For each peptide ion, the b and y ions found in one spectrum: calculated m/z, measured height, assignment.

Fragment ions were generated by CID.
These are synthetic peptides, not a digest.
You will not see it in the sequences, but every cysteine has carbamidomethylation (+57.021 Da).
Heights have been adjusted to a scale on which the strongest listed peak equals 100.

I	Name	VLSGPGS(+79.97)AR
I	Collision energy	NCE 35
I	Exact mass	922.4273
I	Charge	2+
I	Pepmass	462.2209
m/z,relative abundance,assignment
175.119,4,y1
213.160,11,b2
246.156,3,y2
284.118,2,y5²⁺
300.192,3,b3
312.629,2,y6²⁺
356.145,16,y7²⁺
357.213,3,b4
413.154,100,y3
454.266,40,b5
470.176,1,y4
567.229,8,y5
624.250,5,y6
678.286,9,b7
711.282,29,y7
749.323,1,b8

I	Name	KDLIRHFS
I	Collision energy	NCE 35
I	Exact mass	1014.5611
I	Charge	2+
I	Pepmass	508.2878
m/z,relative abundance,assignment
244.129,8,b2
253.118,8,y2
357.213,4,b3
382.232,11,b6²⁺
386.727,7,y6²⁺
390.177,6,y3
444.240,27,y7²⁺
455.767,100,b7²⁺
470.297,3,b4
546.278,13,y4
626.398,6,b5
659.362,12,y5
763.457,13,b6
772.446,31,y6
887.473,38,y7

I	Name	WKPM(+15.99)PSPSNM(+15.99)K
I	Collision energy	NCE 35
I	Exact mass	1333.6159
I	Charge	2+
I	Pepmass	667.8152
m/z,relative abundance,assignment
315.182,18,b2
462.202,1,y8²⁺
495.223,2,y4
510.728,46,y9²⁺
559.270,3,b4
574.776,4,y10²⁺
592.276,4,y5
594.762,3,b10²⁺
743.354,2,b6
776.361,23,y7
923.396,1,y8
1020.449,100,y9
1041.482,2,b9
1188.518,1,b10

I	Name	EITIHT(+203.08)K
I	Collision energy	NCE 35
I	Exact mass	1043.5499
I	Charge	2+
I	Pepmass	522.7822
m/z,relative abundance,assignment
243.134,25,b2
344.182,13,b3
351.195,1,y4²⁺
401.719,19,y5²⁺
451.240,30,y2
457.266,10,b4
458.261,29,y6²⁺
588.299,43,y3
594.325,33,b5
701.383,24,y4
802.430,100,y5
898.452,6,b6

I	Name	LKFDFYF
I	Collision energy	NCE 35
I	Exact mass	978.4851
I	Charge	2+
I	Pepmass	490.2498
m/z,relative abundance,assignment
166.086,26,y1
242.186,14,b2
252.644,1,b4²⁺
329.150,17,y2
389.255,2,b3
407.710,9,b6²⁺
433.708,2,y6²⁺
476.218,5,y3
504.282,9,b4
591.245,1,y4
651.350,18,b5
738.313,28,y5
814.413,100,b6
866.408,4,y6

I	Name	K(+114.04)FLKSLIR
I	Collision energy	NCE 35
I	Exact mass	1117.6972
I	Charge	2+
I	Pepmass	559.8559
m/z,relative abundance,assignment
175.119,11,y1
244.663,2,y4²⁺
288.203,9,y2
316.200,1,b4²⁺
359.716,2,b5²⁺
365.253,1,y6²⁺
390.214,25,b2
401.287,11,y3
416.258,1,b6²⁺
438.787,11,y7²⁺
472.800,5,b7²⁺
488.319,60,y4
503.298,100,b3
616.414,55,y5
631.393,7,b4
718.425,4,b5
729.498,89,y6
831.509,6,b6
876.567,20,y7
944.593,27,b7